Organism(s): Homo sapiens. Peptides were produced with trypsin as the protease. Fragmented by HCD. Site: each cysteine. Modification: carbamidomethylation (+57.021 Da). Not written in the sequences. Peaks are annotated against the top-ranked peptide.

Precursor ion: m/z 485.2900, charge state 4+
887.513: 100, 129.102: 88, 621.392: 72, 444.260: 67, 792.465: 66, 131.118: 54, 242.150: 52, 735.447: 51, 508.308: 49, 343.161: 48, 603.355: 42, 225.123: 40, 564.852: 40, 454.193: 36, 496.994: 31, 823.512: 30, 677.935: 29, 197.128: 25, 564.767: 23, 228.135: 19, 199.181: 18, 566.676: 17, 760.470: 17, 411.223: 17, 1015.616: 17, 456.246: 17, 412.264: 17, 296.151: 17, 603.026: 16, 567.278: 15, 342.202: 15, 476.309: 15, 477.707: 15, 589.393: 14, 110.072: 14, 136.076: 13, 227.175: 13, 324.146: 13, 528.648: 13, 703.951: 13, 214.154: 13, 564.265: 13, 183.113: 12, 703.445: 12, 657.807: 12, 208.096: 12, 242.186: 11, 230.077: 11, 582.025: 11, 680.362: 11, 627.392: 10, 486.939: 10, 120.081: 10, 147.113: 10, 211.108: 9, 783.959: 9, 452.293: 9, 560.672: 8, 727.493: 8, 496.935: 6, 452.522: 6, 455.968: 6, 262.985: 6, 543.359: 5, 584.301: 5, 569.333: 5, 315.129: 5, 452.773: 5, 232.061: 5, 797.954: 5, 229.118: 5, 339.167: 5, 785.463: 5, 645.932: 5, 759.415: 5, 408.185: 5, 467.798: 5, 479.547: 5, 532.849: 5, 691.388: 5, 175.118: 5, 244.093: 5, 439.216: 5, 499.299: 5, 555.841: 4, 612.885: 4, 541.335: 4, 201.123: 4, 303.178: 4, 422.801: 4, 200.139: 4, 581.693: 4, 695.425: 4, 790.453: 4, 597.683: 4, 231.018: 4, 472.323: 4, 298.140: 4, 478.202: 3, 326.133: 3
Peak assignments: 147.11 y1 +K, 691.39 y5, 887.51 y7 +PV, 444.26 y7²⁺, 1015.62 y8 +K, 508.31 y8²⁺, 564.85 y9²⁺ +I, 621.39 y10²⁺ +L, 677.94 y11²⁺ +L, 452.29 y11³⁺, 735.45 y12²⁺ +D, 792.47 y13²⁺ +N, 528.65 y13³⁺, 242.15 b2 +LQ, 584.30 b5 +LND, 129.10 y1-H2O, 627.39 y5-CH4SO, 823.51 y7-CH4SO, 412.26 y7-CH4SO²⁺, 476.31 y8-CH4SO²⁺, 532.85 y9-CH4SO²⁺, 589.39 y10-CH4SO²⁺, 645.93 y11-CH4SO²⁺, 703.45 y12-CH4SO²⁺, 760.47 y13-CH4SO²⁺, 783.96 y13-NH3²⁺, 225.12 b2-NH3, 567.28 b5-NH3, 680.36 b6-NH3, 214.15 a2, 197.13 PV internal, 199.18 LL-CO internal, 200.14 LN-CO internal, 201.12 DL-CO internal, 227.18 LL internal, 228.14 LN internal, 229.12 DL internal, 230.08 ND internal, 242.19 IK internal, 342.20 DLL internal, 343.16 LND internal, 456.25 LNDL internal, 703.95 y12-CH4SO²⁺ isotope
Best hit: LQLNDLLIKPVQRIM[Oxidation]K
Probability correct: 0.90
Alternatives: none in contention
PTMs: oxidation on M15
Formula: C87H156N24O23S
Calculated mass: 1937.1496 Da
Precursor mass error: -9.6 ppm
From protein: Rho guanine nucleotide exchange factor 25 (ARHGEF25, Q86VW2)
Position in protein: 282-297
Organism: Homo sapiens